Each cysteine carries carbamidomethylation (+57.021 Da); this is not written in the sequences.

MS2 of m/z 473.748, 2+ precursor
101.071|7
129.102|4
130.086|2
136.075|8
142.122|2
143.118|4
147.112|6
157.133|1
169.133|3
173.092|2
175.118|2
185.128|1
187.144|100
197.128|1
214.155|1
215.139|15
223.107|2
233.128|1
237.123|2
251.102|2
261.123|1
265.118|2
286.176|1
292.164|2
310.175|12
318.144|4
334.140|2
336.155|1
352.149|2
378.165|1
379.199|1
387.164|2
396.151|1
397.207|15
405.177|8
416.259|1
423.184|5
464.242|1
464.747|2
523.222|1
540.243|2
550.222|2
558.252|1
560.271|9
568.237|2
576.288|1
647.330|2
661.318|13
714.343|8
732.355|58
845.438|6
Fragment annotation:
129.102 → y1-H2O
130.086 → y1-NH3
136.075 → imm. Y
147.112 → y1
157.133 → int(LA-CO)
173.092 → int(AT)
185.128 → int(LA)
187.144 → a2
197.128 → b2-H2O
215.139 → b2
223.107 → int(YS-CO)
237.123 → int(TY-CO)
251.102 → int(YS)
265.118 → int(TY)
286.176 → b3
292.164 → y2-H2O
310.175 → y2
318.144 → int(ATY-H2O)
334.140 → int(TYS-H2O)
336.155 → int(ATY)
352.149 → int(TYS)
379.199 → y3-H2O
397.207 → y3
423.184 → int(ATYS)
464.747 → parent-H2O++
560.271 → y4
661.318 → y5
714.343 → y6-H2O
732.355 → y6
845.438 → y7
Call: TLATYSYK
ID confidence: very strong, 99%
Other candidates: none in contention
Monoisotopic mass: 945.4807 Da | Explained intensity: 86% | Bonds covered: 7 of 7 | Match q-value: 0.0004 | Neutral mass: 945.481 Da

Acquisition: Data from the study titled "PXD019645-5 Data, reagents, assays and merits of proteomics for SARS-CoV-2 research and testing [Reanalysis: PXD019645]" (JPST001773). The protein sample was treated with trypsin for digestion. Measurements were performed with Orbitrap Fusion Lumos as the instrument.